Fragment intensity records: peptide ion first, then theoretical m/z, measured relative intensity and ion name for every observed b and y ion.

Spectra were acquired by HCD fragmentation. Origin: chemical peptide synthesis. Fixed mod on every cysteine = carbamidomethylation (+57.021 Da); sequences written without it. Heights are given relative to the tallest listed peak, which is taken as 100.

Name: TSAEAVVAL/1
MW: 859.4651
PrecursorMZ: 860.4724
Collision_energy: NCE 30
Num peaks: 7
203.139 8 y2
260.124 6 b3
389.167 26 b4
460.204 93 b5
559.272 100 b6
658.341 25 b7
729.378 9 b8

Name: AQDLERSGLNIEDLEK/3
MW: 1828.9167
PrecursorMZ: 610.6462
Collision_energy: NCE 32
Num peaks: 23
147.113 22 y1
200.103 45 b2
276.155 16 y2
315.130 16 b3
357.182 1 b6^2+
373.700 1 y6^2+
389.239 18 y3
485.751 1 b9^2+
504.266 14 y4
542.773 1 b10^2+
633.309 19 y5
637.341 7 y11^2+
701.862 15 y12^2+
746.393 9 y6
758.404 26 y13^2+
815.918 100 y14^2+
857.411 6 b8
860.436 10 y7
879.947 3 y15^2+
970.495 4 b9
1030.542 1 y9
1084.538 3 b10
1117.573 2 y10

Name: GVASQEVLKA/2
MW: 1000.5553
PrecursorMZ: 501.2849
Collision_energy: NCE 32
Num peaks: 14
157.097 69 b2
218.150 42 y2
228.134 15 b3
315.166 6 b4
331.234 24 y3
387.721 4 y7^2+
423.240 3 y8^2+
430.302 12 y4
559.345 18 y5
572.267 4 b6
687.404 16 y6
774.436 47 y7
784.420 3 b8
845.473 100 y8

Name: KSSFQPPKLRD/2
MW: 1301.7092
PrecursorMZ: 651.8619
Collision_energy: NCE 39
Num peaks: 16
216.134 5 b2
290.146 5 y2
303.166 2 b3
314.692 2 y5^2+
363.219 6 y6^2+
403.230 4 y3
450.235 2 b4
531.325 3 y4
578.293 2 b5
587.814 2 y10^2+
628.378 21 y5
725.430 100 y6
853.489 11 y7
1000.557 9 y8
1087.589 16 y9
1174.621 21 y10

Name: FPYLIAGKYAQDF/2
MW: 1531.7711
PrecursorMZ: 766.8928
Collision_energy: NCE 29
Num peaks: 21
166.086 20 y1
245.128 63 b2
281.113 31 y2
408.192 79 b3
480.209 6 y4
521.276 66 b4
634.360 28 b5
643.272 11 y5
684.353 25 b12^2+
693.359 24 y12^2+
705.397 19 b6
771.367 8 y6
828.389 54 y7
890.513 6 b8
899.426 100 y8
1012.510 66 y9
1053.577 7 b9
1124.614 13 b10
1125.594 43 y10
1252.672 7 b11
1288.657 27 y11

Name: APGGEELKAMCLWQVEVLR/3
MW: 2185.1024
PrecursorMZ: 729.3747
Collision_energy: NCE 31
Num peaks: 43
169.097 21 b2
175.119 19 y1
226.119 7 b3
283.140 6 b4
288.203 12 y2
308.195 1 y5^2+
372.224 3 y6^2+
387.271 21 y3
391.706 3 b8^2+
412.183 7 b5
427.224 2 b9^2+
465.264 6 y7^2+
492.745 1 b10^2+
516.314 51 y4
541.225 5 b6
572.760 5 b11^2+
601.821 2 y9^2+
615.382 85 y5
629.302 6 b12^2+
654.309 12 b7
667.341 4 y10^2+
722.342 6 b13^2+
743.441 100 y6
766.907 10 y12^2+
782.404 9 b8
786.371 6 b14^2+
823.449 6 y13^2+
835.905 1 b15^2+
853.441 5 b9
887.971 5 y14^2+
929.520 74 y7
952.492 3 y15^2+
981.003 8 y16^2+
984.482 5 b10
1009.514 44 y17^2+
1042.604 19 y8
1058.040 6 y18^2+
1144.513 5 b11
1202.635 15 y9
1257.597 7 b12
1333.676 9 y10
1404.713 10 y11
1532.808 2 y12

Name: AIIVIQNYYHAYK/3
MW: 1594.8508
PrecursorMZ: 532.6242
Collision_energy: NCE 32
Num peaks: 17
147.113 19 y1
185.128 94 b2
298.213 37 b3
310.176 23 y2
381.213 23 y3
397.281 7 b4
422.703 2 y6^2+
479.725 2 y7^2+
518.272 40 y4
543.754 26 y8^2+
600.296 58 y9^2+
649.830 23 y10^2+
681.336 36 y5
844.399 31 y6
958.442 100 y7
1086.500 56 y8
1199.584 45 y9